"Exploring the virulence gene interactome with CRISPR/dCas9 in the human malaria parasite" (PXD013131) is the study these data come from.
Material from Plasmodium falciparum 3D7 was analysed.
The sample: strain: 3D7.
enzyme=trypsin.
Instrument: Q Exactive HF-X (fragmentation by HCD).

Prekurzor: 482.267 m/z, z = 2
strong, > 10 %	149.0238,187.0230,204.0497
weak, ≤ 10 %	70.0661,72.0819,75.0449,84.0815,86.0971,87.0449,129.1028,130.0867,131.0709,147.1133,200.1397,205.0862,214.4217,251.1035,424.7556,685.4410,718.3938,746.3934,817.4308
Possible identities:
1) DYTRPLAK	fairly high, 90%
Intensity explained: 16%; Bonds covered: 4 of 7; Protein match: Eukaryotic translation initiation factor 4E (PF3D7_0315100, O97266); Order taken from the database: T3-L6
Fragment matches: 70.0661 imm. P, 84.0815 imm. K-NH3, 86.0971 imm. L/I, 129.1028 y1-H2O, 130.0867 y1-NH3, 147.1133 y1, 200.1397 y2-H2O, 251.1035 a2, 424.7556 y7++, 685.4410 y6, 718.3938 a6, 746.3934 b6, 817.4308 b7